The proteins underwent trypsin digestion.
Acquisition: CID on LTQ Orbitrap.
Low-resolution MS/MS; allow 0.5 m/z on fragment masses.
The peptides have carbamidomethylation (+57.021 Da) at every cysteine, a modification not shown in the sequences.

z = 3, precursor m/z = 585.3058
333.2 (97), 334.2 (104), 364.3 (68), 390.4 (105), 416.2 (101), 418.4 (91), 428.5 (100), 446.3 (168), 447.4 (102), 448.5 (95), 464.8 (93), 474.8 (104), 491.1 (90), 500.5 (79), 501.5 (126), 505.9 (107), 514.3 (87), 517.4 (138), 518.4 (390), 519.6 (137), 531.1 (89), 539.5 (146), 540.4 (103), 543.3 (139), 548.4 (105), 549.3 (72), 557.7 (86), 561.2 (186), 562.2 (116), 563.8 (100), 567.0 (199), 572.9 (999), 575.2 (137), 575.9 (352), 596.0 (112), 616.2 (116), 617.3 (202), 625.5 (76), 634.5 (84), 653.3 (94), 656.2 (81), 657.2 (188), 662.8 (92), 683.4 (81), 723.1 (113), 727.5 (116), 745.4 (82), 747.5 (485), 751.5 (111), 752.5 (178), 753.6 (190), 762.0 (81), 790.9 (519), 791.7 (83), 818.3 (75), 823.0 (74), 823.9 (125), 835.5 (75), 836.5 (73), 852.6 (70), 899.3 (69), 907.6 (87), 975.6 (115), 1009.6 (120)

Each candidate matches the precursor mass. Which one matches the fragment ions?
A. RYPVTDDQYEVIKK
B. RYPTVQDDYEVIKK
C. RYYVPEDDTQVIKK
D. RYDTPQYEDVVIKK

B
Matches (b and y ions) = 7 for A, 10 for B, 4 for C and 4 for D.

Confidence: 90%
Matched peaks: y8+ 1009.6, b4+ 518.4, b5+ +V 617.3, b6+ +Q 745.4, b8+ +DD 975.6, b10++ +YE 634.5, b4-H2O+ 500.5, b6-H2O+ 727.5, b10-H2O++ 625.5